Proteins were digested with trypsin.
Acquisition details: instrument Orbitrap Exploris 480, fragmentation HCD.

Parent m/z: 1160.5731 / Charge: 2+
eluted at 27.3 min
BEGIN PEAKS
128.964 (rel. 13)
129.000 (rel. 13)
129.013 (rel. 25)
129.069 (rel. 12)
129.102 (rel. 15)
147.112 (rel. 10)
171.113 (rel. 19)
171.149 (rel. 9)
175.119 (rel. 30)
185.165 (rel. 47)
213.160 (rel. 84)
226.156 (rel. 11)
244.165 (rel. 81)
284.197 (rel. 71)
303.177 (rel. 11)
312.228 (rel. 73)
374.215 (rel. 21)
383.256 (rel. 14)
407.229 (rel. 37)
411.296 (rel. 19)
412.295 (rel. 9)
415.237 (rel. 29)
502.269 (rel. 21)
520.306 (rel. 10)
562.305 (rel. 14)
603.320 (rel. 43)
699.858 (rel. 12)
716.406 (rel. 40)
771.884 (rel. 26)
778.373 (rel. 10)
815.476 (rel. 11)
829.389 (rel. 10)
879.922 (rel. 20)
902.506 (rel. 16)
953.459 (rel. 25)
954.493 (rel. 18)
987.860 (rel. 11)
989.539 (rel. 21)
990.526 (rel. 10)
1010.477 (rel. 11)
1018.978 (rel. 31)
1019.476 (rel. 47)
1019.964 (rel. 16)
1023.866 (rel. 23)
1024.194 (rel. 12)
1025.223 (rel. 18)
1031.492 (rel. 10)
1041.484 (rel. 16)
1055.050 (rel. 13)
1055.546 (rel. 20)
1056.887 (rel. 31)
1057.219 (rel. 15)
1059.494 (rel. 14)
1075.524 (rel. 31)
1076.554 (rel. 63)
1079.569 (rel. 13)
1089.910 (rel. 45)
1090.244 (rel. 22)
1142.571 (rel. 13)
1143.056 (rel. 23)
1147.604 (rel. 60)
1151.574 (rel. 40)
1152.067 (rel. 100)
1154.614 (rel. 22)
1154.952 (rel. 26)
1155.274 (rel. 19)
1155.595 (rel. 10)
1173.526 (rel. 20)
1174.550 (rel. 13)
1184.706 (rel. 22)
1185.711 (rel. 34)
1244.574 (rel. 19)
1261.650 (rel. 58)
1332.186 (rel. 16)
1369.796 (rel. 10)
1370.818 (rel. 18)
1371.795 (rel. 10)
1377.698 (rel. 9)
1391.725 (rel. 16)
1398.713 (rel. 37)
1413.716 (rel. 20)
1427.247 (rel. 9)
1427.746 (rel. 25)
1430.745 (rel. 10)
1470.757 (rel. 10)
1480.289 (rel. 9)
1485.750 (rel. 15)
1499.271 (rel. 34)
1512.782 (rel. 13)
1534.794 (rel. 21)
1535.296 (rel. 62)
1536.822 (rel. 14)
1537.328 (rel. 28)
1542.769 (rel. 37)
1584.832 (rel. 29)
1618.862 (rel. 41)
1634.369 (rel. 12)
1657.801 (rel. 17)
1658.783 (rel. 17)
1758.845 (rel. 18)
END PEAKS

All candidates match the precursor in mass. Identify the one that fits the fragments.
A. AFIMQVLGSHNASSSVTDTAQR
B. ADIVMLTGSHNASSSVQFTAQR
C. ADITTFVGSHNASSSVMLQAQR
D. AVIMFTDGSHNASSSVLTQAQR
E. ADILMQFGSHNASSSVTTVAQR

D = AVIMFTDGSHNASSSVLTQAQR.

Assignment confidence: 0.99
Ions assigned:
- 175.119: y1
- 303.177: y2
- 374.215: y3
- 502.269: y4
- 603.320: y5
- 716.406: y6
- 815.476: y7
- 902.506: y8
- 989.539: y9
- 1147.604: y11
- 1261.650: y12
- 1398.713: y13
- 699.858: y13++
- 1485.750: y14
- 1542.769: y15
- 771.884: y15++
- 1657.801: y16
- 1758.845: y17
- 879.922: y17++
- 953.459: y18++
- 1018.978: y19++
- 1075.524: y20++
- 171.113: b2
- 284.197: b3
- 415.237: b4
- 562.305: b5
- 778.373: b7
- 1059.494: b10
- 1173.526: b11
- 1244.574: b12
- 1041.484: b10-H2O
- 1031.492: a10
- 1151.574: p-H2O++
- 1152.067: p-NH3++
- 1019.476: y19++ 13C
Probable co-eluting peptide: LVVVAGSAGNGKEERPTPMVDGKPGLAGGIVIYPK, 3+, precursor 1159.64. Ions: y1 147.112, b2 213.160, y2 244.165, b3 312.228, y3 407.229, b4 411.296, y12 1184.706